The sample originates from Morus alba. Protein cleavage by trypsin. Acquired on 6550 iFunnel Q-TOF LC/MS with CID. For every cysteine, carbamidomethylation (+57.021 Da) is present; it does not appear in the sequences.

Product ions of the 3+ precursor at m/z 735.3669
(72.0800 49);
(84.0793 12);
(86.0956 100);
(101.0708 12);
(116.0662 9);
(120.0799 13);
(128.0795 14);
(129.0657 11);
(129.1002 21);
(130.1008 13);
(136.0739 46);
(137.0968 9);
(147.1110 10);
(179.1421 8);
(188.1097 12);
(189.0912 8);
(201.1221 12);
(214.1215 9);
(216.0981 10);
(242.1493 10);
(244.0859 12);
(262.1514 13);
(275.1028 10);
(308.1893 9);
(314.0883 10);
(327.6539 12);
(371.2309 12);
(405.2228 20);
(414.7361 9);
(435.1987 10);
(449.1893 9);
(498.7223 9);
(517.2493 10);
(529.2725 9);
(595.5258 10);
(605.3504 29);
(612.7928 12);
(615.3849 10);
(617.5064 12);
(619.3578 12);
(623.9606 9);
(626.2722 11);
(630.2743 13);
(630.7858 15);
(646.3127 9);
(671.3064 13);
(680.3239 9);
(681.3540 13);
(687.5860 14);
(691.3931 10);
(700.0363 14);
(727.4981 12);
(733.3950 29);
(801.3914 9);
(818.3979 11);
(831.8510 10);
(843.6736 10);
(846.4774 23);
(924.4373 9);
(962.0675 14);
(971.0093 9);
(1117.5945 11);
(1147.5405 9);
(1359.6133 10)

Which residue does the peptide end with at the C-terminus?
R, that is, arginine.

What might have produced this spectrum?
{"LKEYFENYGDVLQTVVMR": "strong"}

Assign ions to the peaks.
  86.10 imm(L/I)
  72.08 imm(V)
  136.07 imm(Y)
  733.40 y_6
  846.48 y_7
  405.22 y_3
  120.08 imm(F)
  630.27 b_10++
  681.35 b_5
  101.07 imm(Q)
  201.12 int. TV
  84.08 imm(K-NH3)
  1117.59 y_10
  242.15 int. LQ
  924.44 b_7
  414.74 y_7-H2O++

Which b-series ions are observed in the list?
b5, b7 and b10.